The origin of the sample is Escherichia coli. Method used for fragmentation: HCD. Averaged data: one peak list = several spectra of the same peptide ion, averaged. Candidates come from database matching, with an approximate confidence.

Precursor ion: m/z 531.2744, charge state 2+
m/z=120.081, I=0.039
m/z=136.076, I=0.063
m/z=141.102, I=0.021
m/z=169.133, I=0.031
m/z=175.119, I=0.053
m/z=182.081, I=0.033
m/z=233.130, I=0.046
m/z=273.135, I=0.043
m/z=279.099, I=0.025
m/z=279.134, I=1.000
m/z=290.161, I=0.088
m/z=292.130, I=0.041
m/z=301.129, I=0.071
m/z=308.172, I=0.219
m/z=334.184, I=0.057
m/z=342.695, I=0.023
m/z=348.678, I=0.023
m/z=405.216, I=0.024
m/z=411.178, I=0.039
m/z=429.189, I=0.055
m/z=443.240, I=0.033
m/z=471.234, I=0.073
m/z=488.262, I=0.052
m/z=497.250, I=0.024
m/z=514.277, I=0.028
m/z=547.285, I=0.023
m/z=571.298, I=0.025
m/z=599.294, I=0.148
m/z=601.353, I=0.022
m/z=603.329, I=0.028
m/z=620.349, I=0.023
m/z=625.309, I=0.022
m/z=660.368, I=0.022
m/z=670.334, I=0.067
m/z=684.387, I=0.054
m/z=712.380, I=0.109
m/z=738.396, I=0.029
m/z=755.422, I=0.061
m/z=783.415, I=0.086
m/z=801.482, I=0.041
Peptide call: GLHYQLAPY
Estimated probability: 0.99
Molecular formula: C51H72N12O13
Monoisotopic mass: 1060.5342 Da
What each peak is: 136.076 -> imm Y, 182.081 -> y1, 273.135 -> HY-28 internal, 279.134 -> y2, 290.161 -> b3-18, 292.130 -> YQ internal, 301.129 -> HY internal, 308.172 -> b3, 405.216 -> YQL internal, 429.189 -> HYQ internal, 443.240 -> a4, 471.234 -> b4, 571.298 -> a5, 599.294 -> b5, 684.387 -> a6, 712.380 -> b6, 755.422 -> a7, 783.415 -> b7